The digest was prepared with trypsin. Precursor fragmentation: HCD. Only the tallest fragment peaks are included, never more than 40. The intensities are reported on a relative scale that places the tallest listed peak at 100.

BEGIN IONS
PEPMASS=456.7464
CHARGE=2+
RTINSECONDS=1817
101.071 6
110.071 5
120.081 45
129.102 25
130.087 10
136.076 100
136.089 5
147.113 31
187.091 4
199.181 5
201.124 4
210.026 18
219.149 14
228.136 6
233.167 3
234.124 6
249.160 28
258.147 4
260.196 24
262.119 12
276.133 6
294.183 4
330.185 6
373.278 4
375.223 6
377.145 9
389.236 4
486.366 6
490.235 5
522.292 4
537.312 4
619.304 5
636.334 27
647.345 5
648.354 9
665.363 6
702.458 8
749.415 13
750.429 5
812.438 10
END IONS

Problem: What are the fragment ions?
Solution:
m/z 147.113: y1+ +K
m/z 260.196: y2+ +L
m/z 375.223: y3+ +D
m/z 522.292: y4+ +F
m/z 636.334: y5+ +N
m/z 749.415: y6+ +L
m/z 129.102: y1-H2O+
m/z 130.087: y1-NH3+
m/z 619.304: y5-NH3+
m/z 249.160: a2+
m/z 228.136: int LN
m/z 234.124: int NF-CO
m/z 262.119: int NF
m/z 377.145: int NFD
m/z 120.081: imm. F
m/z 136.076: imm. Y

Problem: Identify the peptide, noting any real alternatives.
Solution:
1. YLNFDLK: 99%

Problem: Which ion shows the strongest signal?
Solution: m/z 136.076 = imm. Y; the immonium ion of tyrosine.

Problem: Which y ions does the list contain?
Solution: y1, y2, y3, y4, y5 and y6.

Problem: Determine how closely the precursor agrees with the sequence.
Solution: Error +3.3 ppm vs. calculated m/z 456.7449.